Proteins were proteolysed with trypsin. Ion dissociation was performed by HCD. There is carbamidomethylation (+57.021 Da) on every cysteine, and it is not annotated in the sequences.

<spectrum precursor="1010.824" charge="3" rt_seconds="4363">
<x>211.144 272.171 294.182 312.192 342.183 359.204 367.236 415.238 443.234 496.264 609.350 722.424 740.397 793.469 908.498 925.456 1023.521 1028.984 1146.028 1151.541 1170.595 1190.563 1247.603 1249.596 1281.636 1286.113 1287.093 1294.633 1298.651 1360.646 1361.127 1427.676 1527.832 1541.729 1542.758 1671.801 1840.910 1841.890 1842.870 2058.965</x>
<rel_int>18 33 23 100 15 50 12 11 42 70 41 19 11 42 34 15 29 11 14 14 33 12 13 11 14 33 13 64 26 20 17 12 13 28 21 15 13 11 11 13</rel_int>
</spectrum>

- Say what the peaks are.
  272.171 → y2+ +PR
359.204 → y3+ +S
496.264 → y4+ +H
609.350 → y5+ +I
722.424 → y6+ +L
793.469 → y7+ +A
908.498 → y8+ +D
1023.521 → y9+ +D
1170.595 → y10+ +F
1298.651 → y11+ +Q
1427.676 → y12+ +E
1541.729 → y13+ +N
1840.910 → y16+ +GLE
1028.984 → y18++ +SE
1146.028 → y20++ +SF
1294.633 → y23++ +PSI
312.192 → b3+ +TPI
443.234 → b4+ +M
740.397 → b7+ +PSI
1190.563 → b11+
1247.603 → b12+ +G
342.183 → y3-NH3+
1281.636 → y11-NH3+
1286.113 → y23-NH3++
294.182 → b3-H2O+
1842.870 → b17-H2O+
415.238 → a4+
211.144 → PI internal

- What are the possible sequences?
  TPIMPSISFSEGLENEQFDDALIHSPR [firm]

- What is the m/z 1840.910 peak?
  m/z 1840.910, ion y16+, the last 16 residues (GLENEQFDDALIHSPR), charge 1+.

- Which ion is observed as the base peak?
  You are looking at b3+ at m/z 312.192, which corresponds to the first 3 residues (TPI), charge 1+.